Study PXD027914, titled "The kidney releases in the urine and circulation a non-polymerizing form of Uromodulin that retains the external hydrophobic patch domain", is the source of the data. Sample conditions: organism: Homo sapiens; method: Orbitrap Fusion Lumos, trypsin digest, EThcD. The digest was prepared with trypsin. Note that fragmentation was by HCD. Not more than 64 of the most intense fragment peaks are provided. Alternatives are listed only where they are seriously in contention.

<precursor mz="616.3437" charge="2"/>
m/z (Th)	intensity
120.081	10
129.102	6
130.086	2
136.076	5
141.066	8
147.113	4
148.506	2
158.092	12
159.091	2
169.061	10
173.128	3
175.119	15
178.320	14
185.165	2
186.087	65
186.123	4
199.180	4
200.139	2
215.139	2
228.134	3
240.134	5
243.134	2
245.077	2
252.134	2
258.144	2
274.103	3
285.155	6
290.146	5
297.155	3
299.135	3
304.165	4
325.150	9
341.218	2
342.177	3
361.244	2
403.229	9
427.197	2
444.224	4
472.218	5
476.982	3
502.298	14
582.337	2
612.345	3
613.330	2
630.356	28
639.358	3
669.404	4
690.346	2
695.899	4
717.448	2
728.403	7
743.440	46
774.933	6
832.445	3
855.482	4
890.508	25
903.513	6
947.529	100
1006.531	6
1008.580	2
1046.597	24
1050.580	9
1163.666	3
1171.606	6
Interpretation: ANVGFLQVIDR
Probability: 99%
Modifications: none
Elemental formula: C55H90N16O16
Calculated monoisotopic mass: 1230.6721 Da
Matched intensity: 71%
Bond coverage: 9 of 10
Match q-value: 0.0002
Measured neutral mass: 1230.673 Da
Order not fixed by the main ion series: A1-N2
Ion assignments:
ion	m/z
F immonium	120.08
a2	158.09
b2-17	169.06
y1	175.12
b2	186.09
internal QV-28	200.14
internal QV	228.13
b3	285.16
y2	290.15
internal VGF	304.17
b4-17	325.15
internal LQV	341.22
b4	342.18
y3	403.23
b5-17	472.22
y4	502.30
y5-18	612.35
y5-17	613.33
y5	630.36
y6	743.44
y7	890.51
y8	947.53
y9	1046.60